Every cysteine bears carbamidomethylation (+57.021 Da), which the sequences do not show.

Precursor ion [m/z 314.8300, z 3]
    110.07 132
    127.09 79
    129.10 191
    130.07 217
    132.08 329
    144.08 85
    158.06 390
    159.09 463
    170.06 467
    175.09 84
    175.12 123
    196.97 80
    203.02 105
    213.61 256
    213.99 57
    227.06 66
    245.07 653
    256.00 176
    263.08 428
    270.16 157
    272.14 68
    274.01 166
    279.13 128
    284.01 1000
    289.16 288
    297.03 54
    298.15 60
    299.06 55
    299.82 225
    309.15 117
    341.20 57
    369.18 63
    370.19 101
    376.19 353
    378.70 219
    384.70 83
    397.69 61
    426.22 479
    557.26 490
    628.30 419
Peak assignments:
H immonium	110.07
W immonium	159.09
y(1)	175.12
y(3)²⁺	213.61
y(2)-NH3	272.14
y(4)²⁺	279.13
y(2)	289.16
b(2)-NH3	298.15
parent-NH3³⁺	309.15
y(6)-NH3²⁺	370.19
y(6)²⁺	378.70
y(3)	426.22
y(4)	557.26
y(5)	628.30
ID: WKAMHNR
Posterior probability: 99%
Not ruled out: -
Molecular formula: C41H63N15O9S
Calculated mass: 941.4654 Da
Mass error: +2.9 ppm
Source protein: Procathepsin L (CTSL, P07711)
Position in protein: 32-38
Protein's organism: Homo sapiens
Order not fixed by the main ion series: none

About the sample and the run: Organism of origin: Homo sapiens. The digestion used trypsin. Fragmentation mode: HCD.